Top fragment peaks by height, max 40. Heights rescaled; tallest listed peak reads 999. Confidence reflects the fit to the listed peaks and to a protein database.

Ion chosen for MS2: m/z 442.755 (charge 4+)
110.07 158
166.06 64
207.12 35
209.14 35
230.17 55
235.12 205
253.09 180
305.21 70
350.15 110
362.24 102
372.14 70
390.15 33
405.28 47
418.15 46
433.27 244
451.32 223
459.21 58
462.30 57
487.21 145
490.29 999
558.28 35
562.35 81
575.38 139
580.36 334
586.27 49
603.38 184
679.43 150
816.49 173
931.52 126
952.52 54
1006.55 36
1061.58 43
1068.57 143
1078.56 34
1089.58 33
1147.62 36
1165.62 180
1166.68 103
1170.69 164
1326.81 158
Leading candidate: (tmtpro)-GAGIPHDHVEK(tmtpro), probability 99%
Chemical formula: C66[13C]14H128N18[15N]4O22
Cleavages seen: 10 of 10
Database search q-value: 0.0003
Protein: Protein-serine/threonine kinase (BCKDK, A0A9F2R6R3)
Protein positions: 322-332
Precursor neutral mass: 1766.991 Da
Order not fixed by the main ion series: none
Identified fragments: 110.07 imm H, 207.12 internal PH-CO, 235.12 internal PH, 253.09 internal HD, 305.21 cleaved tag, 350.15 internal PHD, 362.24 b1, 390.15 internal HDH, 405.28 a2, 433.27 b2, 451.32 y1, 462.30 a3, 487.21 internal PHDH, 490.29 b3, 562.35 y2-H2O, 575.38 a4, 580.36 y2, 586.27 internal PHDHV, 603.38 b4, 679.43 y3, 816.49 y4, 931.52 y5, 952.52 b7, 1061.58 a8, 1068.57 y6, 1089.58 b8, 1147.62 y7-H2O, 1165.62 y7

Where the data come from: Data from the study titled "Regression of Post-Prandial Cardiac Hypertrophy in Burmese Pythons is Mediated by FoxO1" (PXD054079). Sample: Python bivittatus. Sample details: material: heart ventricle tissue; mixed: pooled feeding timepoints (TMT multiplex). Digest: trypsin. Measured on Q Exactive HF-X. Charge deconvolution was applied to those fragments whose charge was readable.